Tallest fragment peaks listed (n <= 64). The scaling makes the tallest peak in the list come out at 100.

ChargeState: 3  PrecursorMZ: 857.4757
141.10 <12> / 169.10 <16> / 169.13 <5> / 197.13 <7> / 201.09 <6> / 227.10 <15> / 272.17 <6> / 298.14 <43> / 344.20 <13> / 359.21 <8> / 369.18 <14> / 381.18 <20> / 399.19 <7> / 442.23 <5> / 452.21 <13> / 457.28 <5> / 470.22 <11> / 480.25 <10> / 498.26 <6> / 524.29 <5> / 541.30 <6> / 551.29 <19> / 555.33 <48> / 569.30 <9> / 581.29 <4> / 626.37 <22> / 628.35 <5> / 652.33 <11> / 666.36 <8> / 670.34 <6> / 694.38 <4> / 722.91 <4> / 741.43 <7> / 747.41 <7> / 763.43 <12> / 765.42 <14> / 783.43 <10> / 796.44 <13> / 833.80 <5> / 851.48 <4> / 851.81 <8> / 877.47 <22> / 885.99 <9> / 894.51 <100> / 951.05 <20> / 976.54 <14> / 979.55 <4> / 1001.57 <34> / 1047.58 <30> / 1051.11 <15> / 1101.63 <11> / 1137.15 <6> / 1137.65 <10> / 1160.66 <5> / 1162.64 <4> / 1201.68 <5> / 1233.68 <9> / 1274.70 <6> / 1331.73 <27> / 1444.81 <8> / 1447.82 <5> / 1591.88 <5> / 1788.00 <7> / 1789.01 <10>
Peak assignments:
272.17	y2 +PR
359.21	y3 +S
555.33	y5 +PV
626.37	y6 +A
763.43	y7 +H
877.47	y8 +N
976.54	y9 +V
1047.58	y10 +A
524.29	y10(2+)
1160.66	y11 +I
1274.70	y12 +N
1331.73	y13 +G
666.36	y13(2+)
1444.81	y14 +I
722.91	y14(2+)
1591.88	y15 +F
796.44	y15(2+)
1788.00	y17 +PV
894.51	y17(2+)
951.05	y18(2+) +L
1001.57	y19(2+) +T
1051.11	y20(2+) +V
1101.63	y21(2+) +T
1137.15	y22(2+) +A
1201.68	y23(2+) +E
833.80	y24(3+) +P
169.10	b2 +AP
298.14	b3 +E
369.18	b4 +A
470.22	b5 +T
569.30	b6 +V
670.34	b7 +T
783.43	b8 +L
979.55	b10 +PV
885.99	y17-17(2+)
452.21	b5-18
551.29	b6-18
652.33	b7-18
765.42	b8-18
141.10	a2
442.23	a5
541.30	a6
851.48	p-18(3+)
851.81	p-17(3+)
169.13	int. PV-28
197.13	int. PV
201.09	int. EA
227.10	int. PE
344.20	int. PVF
399.19	int. PEAT
457.28	int. LPVF
498.26	int. PEATV
628.35	int. PVFIGN
1137.65	y22(2+)+i
1789.01	y17+i
Peptide candidates: {"APEATVTLPVFIGNIAVNHAPVSPR": "secure, 99%"}
Modifications: none
Molecular formula: C117H188N32O33
Share of listed intensity explained: 91%
Backbone bonds with an ion: 21 of 24
Protein: Arrestin domain-containing protein 1 (ARRDC1, Q8N5I2)
Protein positions: 270-294
Measured neutral mass: 2569.405 Da
Stretches of unproven order: P9-V10, P21-V22, P24-R25

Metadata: Source organism: Homo sapiens. The protease used was trypsin. Fragmentation by HCD.